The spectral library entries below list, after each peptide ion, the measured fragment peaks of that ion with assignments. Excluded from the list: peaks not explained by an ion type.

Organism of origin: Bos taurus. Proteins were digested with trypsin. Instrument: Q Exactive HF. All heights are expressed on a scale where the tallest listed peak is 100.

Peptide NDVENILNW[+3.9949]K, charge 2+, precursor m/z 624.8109
87.06   32 (a1)
88.04   28 (imm(D))
102.06   22 (imm(E))
129.10   76 (y1-H2O)
130.09   21 (y1-NH3)
147.11   55 (y1)
202.08   42 (a2)
230.08   100 (b2)
329.15   38 (b3)
337.18   20 (y2)
434.20   14 (y3-NH3)
451.23   51 (y3)
458.19   17 (b4)
564.31   38 (y4)
791.44   21 (y6)
920.48   29 (y7)
1019.56   20 (y8)
P(correct): 0.90